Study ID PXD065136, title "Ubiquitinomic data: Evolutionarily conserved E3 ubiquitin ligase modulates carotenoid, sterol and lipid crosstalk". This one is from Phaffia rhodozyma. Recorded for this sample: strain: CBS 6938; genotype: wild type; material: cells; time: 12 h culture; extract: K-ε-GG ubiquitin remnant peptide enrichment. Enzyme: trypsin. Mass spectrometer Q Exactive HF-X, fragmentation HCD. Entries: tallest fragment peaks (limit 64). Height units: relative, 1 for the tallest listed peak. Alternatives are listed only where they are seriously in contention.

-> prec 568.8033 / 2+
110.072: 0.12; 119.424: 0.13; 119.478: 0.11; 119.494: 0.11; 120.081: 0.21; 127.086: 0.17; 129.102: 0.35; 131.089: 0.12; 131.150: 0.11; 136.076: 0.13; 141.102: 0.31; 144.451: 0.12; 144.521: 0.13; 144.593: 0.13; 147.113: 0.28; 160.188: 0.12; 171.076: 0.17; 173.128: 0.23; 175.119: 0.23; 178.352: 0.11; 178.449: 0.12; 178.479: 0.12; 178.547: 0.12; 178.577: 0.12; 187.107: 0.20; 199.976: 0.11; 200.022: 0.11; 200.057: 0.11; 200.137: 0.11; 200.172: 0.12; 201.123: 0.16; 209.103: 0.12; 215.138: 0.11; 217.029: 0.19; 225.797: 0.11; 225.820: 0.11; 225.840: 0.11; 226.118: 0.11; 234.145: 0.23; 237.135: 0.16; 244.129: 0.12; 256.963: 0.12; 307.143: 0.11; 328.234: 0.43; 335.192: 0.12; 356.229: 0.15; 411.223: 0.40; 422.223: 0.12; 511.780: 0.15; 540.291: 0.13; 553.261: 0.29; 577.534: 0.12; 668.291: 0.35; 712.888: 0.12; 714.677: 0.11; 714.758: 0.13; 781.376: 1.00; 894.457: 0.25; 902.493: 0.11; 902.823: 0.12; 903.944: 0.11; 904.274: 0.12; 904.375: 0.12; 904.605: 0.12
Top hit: K(+114.04)IIDMSTSK
Est. probability: 0.99
Runners-up: none
Precursor error: +1.2 ppm
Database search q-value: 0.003
Species: Phaffia rhodozyma
Measured neutral mass: 1135.592 Da
Termini: one end was not made by the enzyme
Explained peaks:
110.072: 0.12 = none; 119.424: 0.13 = none; 119.478: 0.11 = none; 119.494: 0.11 = none; 120.081: 0.21 = none; 127.086: 0.17 = none; 129.102: 0.35 = y1-H2O; 131.089: 0.12 = none; 131.150: 0.11 = none; 136.076: 0.13 = none; 141.102: 0.31 = none; 144.451: 0.12 = none; 144.521: 0.13 = none; 144.593: 0.13 = none; 147.113: 0.28 = y1; 160.188: 0.12 = none; 171.076: 0.17 = none; 173.128: 0.23 = none; 175.119: 0.23 = none; 178.352: 0.11 = none; 178.449: 0.12 = none; 178.479: 0.12 = none; 178.547: 0.12 = none; 178.577: 0.12 = none; 187.107: 0.20 = none; 199.976: 0.11 = none; 200.022: 0.11 = none; 200.057: 0.11 = none; 200.137: 0.11 = none; 200.172: 0.12 = none; 201.123: 0.16 = none; 209.103: 0.12 = none; 215.138: 0.11 = none; 217.029: 0.19 = none; 225.797: 0.11 = none; 225.820: 0.11 = none; 225.840: 0.11 = none; 226.118: 0.11 = none; 234.145: 0.23 = y2; 237.135: 0.16 = none; 244.129: 0.12 = none; 256.963: 0.12 = none; 307.143: 0.11 = none; 328.234: 0.43 = a2; 335.192: 0.12 = y3; 356.229: 0.15 = b2; 411.223: 0.40 = none; 422.223: 0.12 = y4; 511.780: 0.15 = none; 540.291: 0.13 = none; 553.261: 0.29 = y5; 577.534: 0.12 = none; 668.291: 0.35 = y6; 712.888: 0.12 = none; 714.677: 0.11 = none; 714.758: 0.13 = none; 781.376: 1.00 = y7; 894.457: 0.25 = y8; 902.493: 0.11 = none; 902.823: 0.12 = none; 903.944: 0.11 = none; 904.274: 0.12 = none; 904.375: 0.12 = none; 904.605: 0.12 = none